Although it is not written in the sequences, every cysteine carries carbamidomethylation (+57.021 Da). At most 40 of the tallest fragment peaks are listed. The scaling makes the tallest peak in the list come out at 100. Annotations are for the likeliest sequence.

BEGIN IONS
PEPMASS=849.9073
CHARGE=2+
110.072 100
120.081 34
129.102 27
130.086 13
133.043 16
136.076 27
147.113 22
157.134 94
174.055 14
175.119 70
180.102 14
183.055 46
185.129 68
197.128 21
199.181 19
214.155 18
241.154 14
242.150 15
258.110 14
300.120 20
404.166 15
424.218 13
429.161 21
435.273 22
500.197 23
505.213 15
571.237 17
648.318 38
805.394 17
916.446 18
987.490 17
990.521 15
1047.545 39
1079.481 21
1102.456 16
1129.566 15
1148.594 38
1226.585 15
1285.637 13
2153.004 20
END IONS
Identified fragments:
* 147.113 = y1
* 1102.456 = y9
* 129.102 = y1-H2O
* 130.086 = y1-NH3
* 199.181 = a2
* 120.081 = imm(F)
* 133.043 = imm(C(cam))
Suggested sequence: LLQEITTCFADMEK [toss-up]
Observed mass: 1697.800 Da

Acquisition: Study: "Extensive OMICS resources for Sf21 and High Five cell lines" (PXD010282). Organisms in this study: Spodoptera frugiperda and Trichoplusia ni. Recorded for this sample: strain: Sf21; material: cells; extract: tryptic peptides, high pH reversed-phase prefractionated; method: MaxQuant Andromeda peak list, HCD FTMS. The enzyme used for digestion was trypsin. Note that fragments of known charge are reported as if singly charged.